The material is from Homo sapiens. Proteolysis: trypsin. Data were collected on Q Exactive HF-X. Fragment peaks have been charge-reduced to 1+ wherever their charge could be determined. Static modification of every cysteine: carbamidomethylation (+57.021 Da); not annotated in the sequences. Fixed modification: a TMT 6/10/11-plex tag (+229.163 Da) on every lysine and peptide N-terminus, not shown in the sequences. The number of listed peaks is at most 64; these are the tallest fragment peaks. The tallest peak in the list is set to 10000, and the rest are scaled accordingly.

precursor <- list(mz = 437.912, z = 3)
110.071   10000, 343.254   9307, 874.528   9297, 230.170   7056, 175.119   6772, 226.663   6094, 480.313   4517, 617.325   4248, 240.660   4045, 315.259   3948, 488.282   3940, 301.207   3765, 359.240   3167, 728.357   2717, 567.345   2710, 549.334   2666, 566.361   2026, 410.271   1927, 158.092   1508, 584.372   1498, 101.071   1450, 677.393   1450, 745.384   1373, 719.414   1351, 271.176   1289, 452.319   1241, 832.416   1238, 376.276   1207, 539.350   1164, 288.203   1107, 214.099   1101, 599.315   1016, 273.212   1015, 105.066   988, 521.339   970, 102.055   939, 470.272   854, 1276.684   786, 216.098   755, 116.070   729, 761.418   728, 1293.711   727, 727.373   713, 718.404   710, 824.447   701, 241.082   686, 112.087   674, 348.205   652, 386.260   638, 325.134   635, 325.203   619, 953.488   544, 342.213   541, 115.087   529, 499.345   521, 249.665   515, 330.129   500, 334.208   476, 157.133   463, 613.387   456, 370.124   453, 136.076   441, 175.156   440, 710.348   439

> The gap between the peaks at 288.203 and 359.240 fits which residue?
A residue mass of 71.037, that of alanine (A), matches the observed gap of 71.037.

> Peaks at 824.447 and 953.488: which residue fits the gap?
The difference is 129.041, which corresponds to glutamate (E), residue mass 129.043.

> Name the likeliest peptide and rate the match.
- IHSQEEALR | 99%

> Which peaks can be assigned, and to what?
175.119 → y1
288.203 → y2
359.240 → y3
488.282 → y4
617.325 → y5
745.384 → y6
832.416 → y7
343.254 → b1
480.313 → b2
240.660 → b2^2
567.345 → b3
348.205 → b4^2
824.447 → b5
953.488 → b6
158.092 → y1-NH3
271.176 → y2-NH3
342.213 → y3-NH3
470.272 → y4-H2O
599.315 → y5-H2O
727.373 → y6-H2O
728.357 → y6-NH3
549.334 → b3-H2O
677.393 → b4-H2O
315.259 → a1
452.319 → a2
539.350 → a3
216.098 → int SQ
330.129 → int EEA
101.071 → imm. Q
102.055 → imm. E
110.071 → imm. H
112.087 → imm. R-NH3
230.170 → intact tag

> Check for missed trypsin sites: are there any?
It has none.

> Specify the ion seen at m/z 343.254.
Assignment for m/z 343.254: b1, i.e. the first residue (I), charge 1+.